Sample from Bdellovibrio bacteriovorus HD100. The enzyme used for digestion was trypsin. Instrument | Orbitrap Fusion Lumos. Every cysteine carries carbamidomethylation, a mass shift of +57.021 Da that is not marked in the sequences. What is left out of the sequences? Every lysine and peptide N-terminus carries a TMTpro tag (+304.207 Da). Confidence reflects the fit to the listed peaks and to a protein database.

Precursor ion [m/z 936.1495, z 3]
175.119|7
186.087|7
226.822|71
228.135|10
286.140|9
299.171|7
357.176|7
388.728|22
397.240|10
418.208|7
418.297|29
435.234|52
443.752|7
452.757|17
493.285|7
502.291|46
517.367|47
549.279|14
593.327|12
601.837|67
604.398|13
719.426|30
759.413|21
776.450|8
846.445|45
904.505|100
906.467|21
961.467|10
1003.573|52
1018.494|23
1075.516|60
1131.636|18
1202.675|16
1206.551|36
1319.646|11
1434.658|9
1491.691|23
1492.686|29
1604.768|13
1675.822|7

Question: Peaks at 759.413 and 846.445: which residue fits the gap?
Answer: Taking the difference yields 87.032, in agreement with serine (S), residue mass 87.032.

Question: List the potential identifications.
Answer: IVSDGQVQALGDLMGGDSPLNPYR, very strong, 99%

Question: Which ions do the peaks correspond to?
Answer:
* 175.119 = y1
* 435.234 = y3
* 549.279 = y4
* 759.413 = y6
* 846.445 = y7
* 961.467 = y8
* 1018.494 = y9
* 1075.516 = y10
* 1206.551 = y11
* 1319.646 = y12
* 1434.658 = y13
* 1491.691 = y14
* 1604.768 = y15
* 1675.822 = y16
* 418.297 = b1
* 517.367 = b2
* 604.398 = b3
* 719.426 = b4
* 776.450 = b5
* 904.505 = b6
* 1003.573 = b7
* 1131.636 = b8
* 1202.675 = b9
* 418.208 = y3-NH3
* 186.087 = internal GQ
* 228.135 = internal QV
* 286.140 = internal LGD
* 299.171 = internal VQA
* 357.176 = internal ALGD
* 1492.686 = y14 isotope

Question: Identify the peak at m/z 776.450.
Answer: mz=776.450; ion=b5; description=the first 5 residues (IVSDG), charge 1+

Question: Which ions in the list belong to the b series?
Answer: b1, b2, b3, b4, b5, b6, b7, b8 and b9.

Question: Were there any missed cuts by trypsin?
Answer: Zero missed sites.

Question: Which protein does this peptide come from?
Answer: Uncharacterized protein (Bd3604, Q6MHE5), residues 34 to 57.